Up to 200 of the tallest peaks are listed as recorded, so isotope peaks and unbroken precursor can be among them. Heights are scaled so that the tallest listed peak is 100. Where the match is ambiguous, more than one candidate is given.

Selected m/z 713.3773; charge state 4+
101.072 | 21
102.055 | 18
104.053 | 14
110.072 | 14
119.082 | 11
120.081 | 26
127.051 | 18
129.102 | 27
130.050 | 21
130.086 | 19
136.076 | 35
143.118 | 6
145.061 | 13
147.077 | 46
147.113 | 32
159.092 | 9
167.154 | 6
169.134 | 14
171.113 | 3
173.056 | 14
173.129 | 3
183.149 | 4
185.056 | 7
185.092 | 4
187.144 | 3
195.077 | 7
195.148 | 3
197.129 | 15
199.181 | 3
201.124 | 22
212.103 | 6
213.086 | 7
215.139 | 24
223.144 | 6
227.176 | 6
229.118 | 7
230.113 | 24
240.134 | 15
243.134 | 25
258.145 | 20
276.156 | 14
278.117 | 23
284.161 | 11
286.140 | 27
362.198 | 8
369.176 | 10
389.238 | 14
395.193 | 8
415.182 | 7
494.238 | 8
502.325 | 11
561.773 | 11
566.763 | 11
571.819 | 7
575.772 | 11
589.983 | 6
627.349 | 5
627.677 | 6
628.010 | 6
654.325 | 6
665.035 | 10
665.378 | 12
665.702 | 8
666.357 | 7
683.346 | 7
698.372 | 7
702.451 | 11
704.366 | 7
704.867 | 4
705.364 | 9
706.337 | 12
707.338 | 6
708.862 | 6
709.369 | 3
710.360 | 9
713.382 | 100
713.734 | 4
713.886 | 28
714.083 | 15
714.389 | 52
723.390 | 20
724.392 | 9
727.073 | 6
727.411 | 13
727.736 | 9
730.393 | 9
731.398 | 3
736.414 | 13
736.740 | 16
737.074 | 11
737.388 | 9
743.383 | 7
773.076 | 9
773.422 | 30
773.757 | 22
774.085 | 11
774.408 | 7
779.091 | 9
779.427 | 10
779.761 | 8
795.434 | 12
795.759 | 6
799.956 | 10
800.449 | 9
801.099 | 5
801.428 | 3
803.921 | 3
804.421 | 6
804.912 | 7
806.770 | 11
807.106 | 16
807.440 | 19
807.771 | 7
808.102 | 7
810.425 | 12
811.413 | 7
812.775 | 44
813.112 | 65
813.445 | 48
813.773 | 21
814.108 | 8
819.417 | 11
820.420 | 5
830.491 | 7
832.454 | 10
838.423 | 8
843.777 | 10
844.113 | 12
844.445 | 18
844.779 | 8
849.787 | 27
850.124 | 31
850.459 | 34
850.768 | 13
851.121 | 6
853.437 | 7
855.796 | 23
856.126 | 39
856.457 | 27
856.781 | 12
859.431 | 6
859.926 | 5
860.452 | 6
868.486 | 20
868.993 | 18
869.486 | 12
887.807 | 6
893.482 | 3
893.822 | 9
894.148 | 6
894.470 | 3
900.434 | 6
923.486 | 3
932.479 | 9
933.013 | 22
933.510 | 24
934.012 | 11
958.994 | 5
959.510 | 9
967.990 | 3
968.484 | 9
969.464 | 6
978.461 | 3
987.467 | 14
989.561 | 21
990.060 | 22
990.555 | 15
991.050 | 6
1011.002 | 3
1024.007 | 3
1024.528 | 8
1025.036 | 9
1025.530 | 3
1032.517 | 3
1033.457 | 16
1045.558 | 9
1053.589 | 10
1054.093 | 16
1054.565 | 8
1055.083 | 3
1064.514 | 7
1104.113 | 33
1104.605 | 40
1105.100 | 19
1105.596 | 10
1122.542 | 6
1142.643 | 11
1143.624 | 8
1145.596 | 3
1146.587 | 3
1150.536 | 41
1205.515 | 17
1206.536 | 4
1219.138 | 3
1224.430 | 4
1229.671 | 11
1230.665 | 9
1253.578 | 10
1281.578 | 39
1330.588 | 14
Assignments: {"101.072": "imm Q", "102.055": "imm E", "110.072": "imm H", "129.102": "y(1)-H2O", "130.086": "y(1)-NH3", "145.061": "a(2)", "147.113": "y(1)", "173.056": "b(2)", "258.145": "a(3)", "276.156": "y(2)", "286.140": "b(3)", "389.238": "y(3)", "415.182": "b(4)", "502.325": "y(4)", "702.451": "y(6)", "708.862": "parent-H2O++++", "713.382": "parent++++", "736.414": "y(19)+++", "779.091": "y(20)+++", "779.427": "y(20)+++ M+1", "779.761": "y(20)+++ M+2", "799.956": "y(14)++", "812.775": "y(21)+++", "813.112": "y(21)+++ M+1", "813.445": "y(21)+++ M+2", "813.773": "y(21)+++ M+3", "830.491": "y(7)", "855.796": "y(22)+++", "856.126": "y(22)+++ M+1", "856.457": "y(22)+++ M+2", "868.486": "y(15)++", "868.993": "y(15)++ M+1", "893.482": "y(23)+++", "893.822": "y(23)+++ M+1", "894.148": "y(23)+++ M+2", "933.013": "y(16)++", "933.510": "y(16)++ M+1", "934.012": "y(16)++ M+2", "968.484": "b(9)-H2O", "969.464": "b(9)-NH3", "989.561": "y(17)++", "990.060": "y(17)++ M+1", "990.555": "y(17)++ M+2", "991.050": "y(17)++ M+3", "1011.002": "b(18)++", "1053.589": "y(18)++", "1054.093": "y(18)++ M+1", "1104.113": "y(19)++", "1104.605": "y(19)++ M+1", "1105.100": "y(19)++ M+2", "1105.596": "y(19)++ M+3"}
Peptide matches:
1. GDLETQTQLEHARIGELEQSLLLEK	high, 99%
Chemical formula: C122H204N34O44; Mass error: +1.1 ppm; Backbone bonds with an ion: 16 of 24; Measured neutral mass: 2849.480 Da

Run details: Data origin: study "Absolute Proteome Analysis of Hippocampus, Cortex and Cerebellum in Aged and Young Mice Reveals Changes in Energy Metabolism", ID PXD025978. Origin (species): Mus musculus. Brain regions lysed in SDS; MED FASP digestion with LysC then trypsin without cysteine alkylation; LC-MS/MS on Q Exactive HF; MaxQuant analysis with total protein approach quantification. Sample conditions: strain: C57BL/10J; extract: SDS lysate, MED FASP LysC and trypsin digest. Digestion: trypsin. Acquisition: HCD on Q Exactive HF.